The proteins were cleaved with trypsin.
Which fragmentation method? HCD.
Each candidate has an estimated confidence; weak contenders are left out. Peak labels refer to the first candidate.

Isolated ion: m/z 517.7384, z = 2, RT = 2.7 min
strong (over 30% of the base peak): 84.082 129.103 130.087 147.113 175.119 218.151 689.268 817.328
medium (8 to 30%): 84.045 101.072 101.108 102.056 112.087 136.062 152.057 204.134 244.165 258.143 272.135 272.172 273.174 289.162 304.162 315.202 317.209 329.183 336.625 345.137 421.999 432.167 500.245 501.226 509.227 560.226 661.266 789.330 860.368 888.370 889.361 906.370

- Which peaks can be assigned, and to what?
    129.10 y1-H2O+
  84.08 immonium K-NH3
  147.11 y1+
  130.09 y1-NH3+
  218.15 y2+
  689.27 b5+
  817.33 b6+
  84.05 immonium E-H2O
  101.07 immonium Q
  345.14 b5++
  509.23 prec-NH3++
  560.23 b4+
  860.37 a7+
  102.06 immonium E
  888.37 b7+
  329.18 y3-NH3+
  272.14 b2+
  336.63 b5-NH3++
  101.11 immonium K
  432.17 b3+
  112.09 immonium R-NH3
  789.33 a6+

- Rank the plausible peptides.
  RDC[Carbamidomethyl]QEQAK
Probability correct: 99%

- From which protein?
  Nucleoprotein TPR (TPR, P12270), residues 1066 to 1073.

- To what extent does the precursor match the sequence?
  Calc. m/z 517.7378, error +1.1 ppm.

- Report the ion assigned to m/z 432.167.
  The m/z 432.167 peak is b3+, meaning the first 3 residues (RDC), charge 1+.

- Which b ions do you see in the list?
  b2, b3, b4, b5, b6 and b7.